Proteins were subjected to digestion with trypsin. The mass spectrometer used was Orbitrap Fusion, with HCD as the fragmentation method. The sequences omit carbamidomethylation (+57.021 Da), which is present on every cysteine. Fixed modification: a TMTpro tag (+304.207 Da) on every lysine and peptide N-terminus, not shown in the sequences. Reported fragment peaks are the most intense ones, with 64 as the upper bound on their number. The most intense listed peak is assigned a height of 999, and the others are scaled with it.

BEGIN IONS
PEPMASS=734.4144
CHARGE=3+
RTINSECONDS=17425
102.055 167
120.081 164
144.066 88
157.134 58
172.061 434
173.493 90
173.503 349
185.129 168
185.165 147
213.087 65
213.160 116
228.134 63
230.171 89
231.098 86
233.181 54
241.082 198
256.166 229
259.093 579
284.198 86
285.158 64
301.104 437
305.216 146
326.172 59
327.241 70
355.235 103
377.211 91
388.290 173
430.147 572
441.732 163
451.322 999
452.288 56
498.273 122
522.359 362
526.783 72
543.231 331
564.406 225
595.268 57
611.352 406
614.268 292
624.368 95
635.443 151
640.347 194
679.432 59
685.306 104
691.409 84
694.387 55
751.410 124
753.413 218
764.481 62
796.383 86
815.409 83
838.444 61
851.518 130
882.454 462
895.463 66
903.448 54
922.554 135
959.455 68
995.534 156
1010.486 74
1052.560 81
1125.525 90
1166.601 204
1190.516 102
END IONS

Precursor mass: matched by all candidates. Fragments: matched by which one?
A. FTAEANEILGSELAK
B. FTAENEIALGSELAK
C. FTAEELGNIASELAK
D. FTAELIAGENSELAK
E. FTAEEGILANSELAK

C, peptide FTAEELGNIASELAK.

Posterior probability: 99%
Fragment ions:
102.055,E immonium
120.081,F immonium
285.158,LGN internal
305.216,cleaved tag
451.322,y1
452.288,b1
522.359,y2
624.368,b3
635.443,y3
753.413,b4
764.481,y4
851.518,y5
882.454,b5
922.554,y6
995.534,b6
1052.560,b7
1166.601,b8